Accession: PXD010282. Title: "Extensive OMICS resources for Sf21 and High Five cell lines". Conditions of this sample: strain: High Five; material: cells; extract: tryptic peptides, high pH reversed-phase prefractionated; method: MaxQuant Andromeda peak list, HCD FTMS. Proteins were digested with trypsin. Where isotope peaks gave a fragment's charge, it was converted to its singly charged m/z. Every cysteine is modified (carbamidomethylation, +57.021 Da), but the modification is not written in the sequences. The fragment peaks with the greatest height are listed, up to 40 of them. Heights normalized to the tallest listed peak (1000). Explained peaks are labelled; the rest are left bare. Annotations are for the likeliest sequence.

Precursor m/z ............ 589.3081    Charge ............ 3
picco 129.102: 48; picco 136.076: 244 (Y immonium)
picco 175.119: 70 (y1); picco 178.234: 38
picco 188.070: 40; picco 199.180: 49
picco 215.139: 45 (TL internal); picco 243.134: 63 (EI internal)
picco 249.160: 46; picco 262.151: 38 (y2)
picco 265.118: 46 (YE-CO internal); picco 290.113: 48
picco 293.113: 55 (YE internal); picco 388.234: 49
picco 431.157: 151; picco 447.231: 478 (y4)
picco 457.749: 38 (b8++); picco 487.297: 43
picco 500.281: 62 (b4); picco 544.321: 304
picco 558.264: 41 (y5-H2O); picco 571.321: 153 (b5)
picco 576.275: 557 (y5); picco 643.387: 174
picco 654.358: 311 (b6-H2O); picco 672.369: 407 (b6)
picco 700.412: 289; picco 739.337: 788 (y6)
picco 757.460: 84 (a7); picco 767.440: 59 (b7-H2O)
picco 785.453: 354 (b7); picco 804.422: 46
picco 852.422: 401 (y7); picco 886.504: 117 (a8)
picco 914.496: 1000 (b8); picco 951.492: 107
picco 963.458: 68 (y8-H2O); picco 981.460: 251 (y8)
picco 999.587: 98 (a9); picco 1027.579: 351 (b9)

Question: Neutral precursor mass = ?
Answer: The m/z less the proton mass (1.00728), all multiplied by 3, is 1764.902 Da.

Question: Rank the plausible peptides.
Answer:
1. RTEIATLELYEGQSR (almost certain)